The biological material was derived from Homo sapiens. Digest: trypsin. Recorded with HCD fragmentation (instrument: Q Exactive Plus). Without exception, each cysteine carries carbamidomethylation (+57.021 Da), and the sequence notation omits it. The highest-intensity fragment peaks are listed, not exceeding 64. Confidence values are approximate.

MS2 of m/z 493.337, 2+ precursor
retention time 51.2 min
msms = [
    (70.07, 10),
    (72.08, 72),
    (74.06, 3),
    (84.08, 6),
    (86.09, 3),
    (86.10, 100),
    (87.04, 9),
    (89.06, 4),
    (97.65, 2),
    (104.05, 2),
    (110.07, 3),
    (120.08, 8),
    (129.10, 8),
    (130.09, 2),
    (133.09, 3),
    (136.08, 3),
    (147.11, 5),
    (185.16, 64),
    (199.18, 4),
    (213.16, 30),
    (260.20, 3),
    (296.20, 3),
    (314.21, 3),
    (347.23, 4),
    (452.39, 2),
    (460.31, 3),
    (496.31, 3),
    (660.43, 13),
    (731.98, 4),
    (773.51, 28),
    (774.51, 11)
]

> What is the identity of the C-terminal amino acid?
K, lysine.

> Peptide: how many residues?
Peptide length = 9 residues.

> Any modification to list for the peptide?
No, none.

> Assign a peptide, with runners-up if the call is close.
{"VLLSLLSIK": "confident, 99%"}

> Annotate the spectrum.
[(147.11, "y1"), (260.20, "y2"), (347.23, "y3"), (460.31, "y4"), (660.43, "y6"), (773.51, "y7"), (213.16, "b2"), (129.10, "y1-H2O"), (130.09, "y1-NH3"), (185.16, "a2"), (296.20, "int(LLS-H2O)"), (314.21, "int(LLS)"), (72.08, "immonium V"), (84.08, "immonium K-NH3"), (86.10, "immonium L/I")]

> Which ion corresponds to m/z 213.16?
m/z 213.16 is b2: the first 2 residues (VL), charge 1+.